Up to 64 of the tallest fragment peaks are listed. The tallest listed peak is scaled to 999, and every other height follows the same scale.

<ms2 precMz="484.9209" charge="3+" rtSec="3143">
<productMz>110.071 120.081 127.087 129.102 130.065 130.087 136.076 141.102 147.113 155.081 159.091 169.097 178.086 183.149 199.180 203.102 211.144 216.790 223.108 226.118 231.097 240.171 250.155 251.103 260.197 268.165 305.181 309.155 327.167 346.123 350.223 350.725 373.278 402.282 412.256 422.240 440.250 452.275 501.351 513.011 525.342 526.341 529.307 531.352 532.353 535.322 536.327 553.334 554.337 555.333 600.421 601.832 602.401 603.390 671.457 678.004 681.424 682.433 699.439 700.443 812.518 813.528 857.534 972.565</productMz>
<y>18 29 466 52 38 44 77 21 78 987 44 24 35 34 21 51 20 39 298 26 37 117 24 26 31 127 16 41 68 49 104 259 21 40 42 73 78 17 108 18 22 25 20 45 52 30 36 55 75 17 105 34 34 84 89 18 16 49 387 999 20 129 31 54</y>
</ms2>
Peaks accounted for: y1-H2O 129.102 | y1-NH3 130.087 | immonium Y 136.076 | y1 147.113 | immonium W 159.091 | a2 223.108 | b2 251.103 | y3 402.282 | y4 501.351 | y5 600.421 | y10(2+) 601.832 | y6 671.457 | y7 857.534 | y8 972.565
Putative peptide: SYTEDWAVVVRK (secure, 99%)
Chemical formula: C66H101N17O20 | Mass error: -0.0 ppm | Share of listed intensity explained: 18% | Cleavages seen: 8 of 11 | Source protein: Dedicator of cytokinesis protein 7 (Dock7, Q8R1A4) | Residues: 119-130 | Observed mass: 1451.741 Da
Probably co-isolated: GPLPAGTILK (2+), giving b2 155.081 | y2 260.197 | b3 268.165 | y3 373.278 | y5 531.352 | y7 699.439

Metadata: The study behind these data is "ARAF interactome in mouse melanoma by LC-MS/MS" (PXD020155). Organism: Mus musculus. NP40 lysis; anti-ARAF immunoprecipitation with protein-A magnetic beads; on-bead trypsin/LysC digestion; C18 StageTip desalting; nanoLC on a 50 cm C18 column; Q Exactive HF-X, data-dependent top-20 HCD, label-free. Sample details: strain: NRAS-mutated mouse melanoma cells; material: cultured melanoma cells; medium: HAM F-12 with 10% fetal bovine serum; extract: anti-ARAF immunoprecipitation, on-bead tryptic digest. enzyme=trypsin. Instrument: Q Exactive HF-X; fragmentation: HCD.